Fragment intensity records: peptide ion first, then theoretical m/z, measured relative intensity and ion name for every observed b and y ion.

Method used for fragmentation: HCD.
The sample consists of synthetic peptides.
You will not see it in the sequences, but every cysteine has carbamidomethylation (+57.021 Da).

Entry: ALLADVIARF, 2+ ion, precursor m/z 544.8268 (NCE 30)
166.086 13 y1
185.128 80 b2
298.213 34 b3
322.187 6 y2
369.250 6 b4
393.224 19 y3
452.766 6 y8(2+)
484.277 4 b5
506.309 33 y4
605.377 32 y5
720.404 78 y6
791.441 100 y7
904.525 65 y8

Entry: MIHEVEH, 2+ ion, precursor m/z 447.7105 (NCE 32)
156.077 83 y1
245.132 5 b2
285.119 13 y2
325.648 100 y5(2+)
382.191 29 b3
384.188 18 y3
511.233 9 b4
513.230 29 y4
610.302 4 b5
650.289 35 y5
739.344 3 b6
763.373 4 y6

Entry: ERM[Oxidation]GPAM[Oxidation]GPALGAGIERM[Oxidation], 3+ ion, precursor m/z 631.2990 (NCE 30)
166.053 1 y1
282.644 1 y4(2+)
286.151 3 b2
322.154 3 y2
329.652 3 b6(2+)
346.673 2 y6(2+)
375.184 2 y7(2+)
403.170 15 b7(2+)
431.681 12 b8(2+)
431.726 3 y8(2+)
433.186 2 b3
451.197 12 y3
480.207 11 b9(2+)
490.208 3 b4
515.726 26 b10(2+)
544.282 9 y11(2+)
564.281 7 y4
572.268 13 b11(2+)
600.779 8 b12(2+)
621.302 35 y5
636.297 2 b13(2+)
658.298 16 b6
692.340 19 y6
749.361 100 y7
805.333 25 b7
862.355 14 b8
862.445 15 y8
933.482 7 y9
1030.444 13 b10
1087.556 11 y11
1143.529 2 b11

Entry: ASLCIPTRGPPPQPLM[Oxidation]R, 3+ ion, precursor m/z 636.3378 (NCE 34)
159.076 10 b2
175.119 12 y1
266.649 1 y4(2+)
272.160 6 b3
427.731 3 y7(2+)
432.191 10 b4
476.258 1 y8(2+)
527.279 1 b10(2+)
532.291 12 y4
633.343 3 y11(2+)
660.350 3 y5
681.869 100 y12(2+)
738.411 27 y13(2+)
757.403 7 y6
818.427 27 y14(2+)
854.455 6 y7
874.969 6 y15(2+)
918.485 1 y16(2+)
956.498 6 b9
1008.530 3 y9

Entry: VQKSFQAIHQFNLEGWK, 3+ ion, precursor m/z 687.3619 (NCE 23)
147.113 8 y1
228.134 30 b2
356.229 2 b3
390.214 4 y3
520.288 7 b9(2+)
579.788 11 y9(2+)
584.317 4 b10(2+)
746.383 3 y6
809.412 8 y13(2+)
835.936 3 b14(2+)
852.928 50 y14(2+)
864.447 6 b15(2+)
893.452 7 y7
902.509 3 b8
916.976 100 y15(2+)
1021.510 8 y8
1158.569 2 y9

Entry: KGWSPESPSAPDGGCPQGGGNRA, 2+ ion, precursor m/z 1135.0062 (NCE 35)
372.203 19 b3
459.235 37 b4
474.242 10 y5
531.263 14 y6
621.768 9 y13(2+)
685.330 19 b6
749.329 9 y16(2+)
756.375 35 y8
772.362 24 b7
905.892 9 y19(2+)
916.405 7 y9
973.427 8 y10
1027.484 16 b10
1030.448 100 y11
1145.475 9 y12
1239.564 12 b12
1242.528 54 y13
1313.565 12 y14
1497.650 24 y16

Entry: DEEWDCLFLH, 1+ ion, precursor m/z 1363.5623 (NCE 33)
156.077 100 y1
245.077 24 b2
269.161 47 y2
374.119 54 b3
416.229 41 y3
529.313 13 y4
560.199 23 b4
675.226 29 b5
689.344 21 y5
804.371 10 y6
835.256 29 b6
948.340 21 b7
990.450 5 y7
1095.409 12 b8

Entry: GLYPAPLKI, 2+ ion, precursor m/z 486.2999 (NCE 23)
132.102 2 y1
171.113 9 b2
260.197 4 y2
319.715 23 y6(2+)
334.176 21 b3
401.247 47 y7(2+)
431.229 1 b4
470.334 12 y4
502.266 1 b5
541.371 4 y5
638.424 100 y6
712.403 3 b7
801.487 17 y7
840.498 1 b8

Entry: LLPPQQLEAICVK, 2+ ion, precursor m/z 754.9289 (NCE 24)
227.175 2 b2
641.845 100 y11(2+)
1185.630 2 y10
1282.682 3 y11

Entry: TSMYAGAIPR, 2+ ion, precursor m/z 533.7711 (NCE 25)
175.119 3 y1
189.087 28 b2
272.172 23 y2
320.127 21 b3
374.211 5 y7(2+)
385.256 10 y3
439.731 20 y8(2+)
456.293 9 y4
483.191 10 b4
483.247 2 y9(2+)
513.314 87 y5
554.228 6 b5
584.352 100 y6
682.286 3 b7
747.415 77 y7
795.371 2 b8
878.455 49 y8
965.487 5 y9

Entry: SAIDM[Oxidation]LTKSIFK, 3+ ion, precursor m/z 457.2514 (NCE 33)
147.113 56 y1
159.076 66 b2
294.181 43 y2
362.224 3 y6(2+)
407.265 5 y3
418.766 6 y7(2+)
492.283 33 y8(2+)
494.297 20 y4
549.797 100 y9(2+)
606.339 67 y10(2+)
622.392 20 y5
641.857 12 y11(2+)
723.440 58 y6
836.524 43 y7
983.559 8 y8
1098.586 19 y9

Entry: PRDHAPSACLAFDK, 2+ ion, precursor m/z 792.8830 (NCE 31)
147.113 39 y1
254.161 26 b2
262.140 73 y2
369.188 44 b3
381.188 3 b7(2+)
409.208 77 y3
416.707 11 b8(2+)
480.245 51 y4
496.722 71 b9(2+)
506.247 30 b4
540.263 4 y10(2+)
553.264 62 b10(2+)
577.284 86 b5
588.783 98 b11(2+)
593.329 17 y5
662.317 27 b12(2+)
674.337 6 b6
719.830 100 b13(2+)
744.357 7 y13(2+)
753.360 17 y6
761.369 12 b7
824.397 8 y7
832.406 27 b8
911.429 4 y8
992.437 14 b9
1008.482 52 y9
1079.519 16 y10
1105.521 27 b10
1176.558 48 b11
1216.578 21 y11
1323.626 25 b12
1331.605 8 y12
1438.653 21 b13